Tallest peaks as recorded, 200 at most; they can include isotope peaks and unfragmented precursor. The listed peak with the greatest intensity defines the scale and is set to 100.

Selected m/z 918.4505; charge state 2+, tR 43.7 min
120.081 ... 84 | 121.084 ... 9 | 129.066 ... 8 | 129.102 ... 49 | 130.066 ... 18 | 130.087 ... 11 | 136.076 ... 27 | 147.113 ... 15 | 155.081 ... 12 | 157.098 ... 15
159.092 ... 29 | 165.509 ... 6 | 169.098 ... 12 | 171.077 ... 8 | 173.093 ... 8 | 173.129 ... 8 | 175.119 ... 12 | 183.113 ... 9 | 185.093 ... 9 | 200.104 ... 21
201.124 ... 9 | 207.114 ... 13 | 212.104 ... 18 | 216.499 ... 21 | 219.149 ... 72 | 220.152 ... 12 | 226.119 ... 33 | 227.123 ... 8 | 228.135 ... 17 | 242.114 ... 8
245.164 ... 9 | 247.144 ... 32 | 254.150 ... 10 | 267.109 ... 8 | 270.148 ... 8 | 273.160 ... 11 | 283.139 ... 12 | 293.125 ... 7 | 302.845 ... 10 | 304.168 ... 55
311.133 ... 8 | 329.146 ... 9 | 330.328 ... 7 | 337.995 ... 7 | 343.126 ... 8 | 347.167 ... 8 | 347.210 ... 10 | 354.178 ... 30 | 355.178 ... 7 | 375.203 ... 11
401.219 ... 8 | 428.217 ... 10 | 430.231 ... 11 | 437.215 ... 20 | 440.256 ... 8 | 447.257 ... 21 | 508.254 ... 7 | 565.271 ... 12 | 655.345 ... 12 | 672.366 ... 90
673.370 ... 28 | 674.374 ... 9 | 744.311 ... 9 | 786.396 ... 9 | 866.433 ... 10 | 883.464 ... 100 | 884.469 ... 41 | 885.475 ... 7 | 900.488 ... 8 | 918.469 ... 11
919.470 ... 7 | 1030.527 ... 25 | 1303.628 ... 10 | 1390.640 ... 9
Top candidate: FVGAASSDAFPNPQQTAK (almost certain, 99%)
PTMs: none | Chemical formula: C81H122N22O27 | Calculated monoisotopic mass: 1834.8850 Da | Precursor mass error: +0.8 ppm | Explained intensity: 71% | Backbone bonds with an ion: 9 of 17 | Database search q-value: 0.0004 | Observed mass: 1834.886 Da | Order not fixed by the main ion series: F1-V2, A5-S6, S7-A9, P11-N12, P13-Q14, Q15-A17
Fragment matches:
* 147.113 = y1
* 447.257 = y4
* 672.366 = y6
* 883.464 = y8
* 1030.527 = y9
* 1303.628 = y12
* 247.144 = b2
* 304.168 = b3
* 375.203 = b4
* 129.102 = y1-H2O
* 130.087 = y1-NH3
* 201.124 = y2-NH3
* 430.231 = y4-NH3
* 655.345 = y6-NH3
* 866.433 = y8-NH3
* 219.149 = a2
* 347.210 = a4
* 129.066 = internal GA
* 155.081 = internal TA-H2O
* 157.098 = internal VG
* 173.093 = internal TA
* 200.104 = internal GAA
* 212.104 = internal PN
* 226.119 = internal PQ
* 228.135 = internal VGA
* 354.178 = internal PQQ
* 437.215 = internal PNPQ
* 565.271 = internal PNPQQ
* 120.081 = imm. F
* 121.084 = imm. F 13C
* 220.152 = a2 13C
* 227.123 = internal PQ 13C
* 355.178 = internal PQQ 13C
* 673.370 = y6 13C
* 674.374 = y6 13C2
* 884.469 = y8 13C
* 885.475 = y8 13C2

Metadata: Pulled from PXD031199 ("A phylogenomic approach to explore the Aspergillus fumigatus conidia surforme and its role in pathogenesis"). Recorded for this sample: material: conidial surface peptides (trypsin shaving); medium: potato dextrose agar. The digest was prepared with trypsin. Instrument: Q Exactive HF.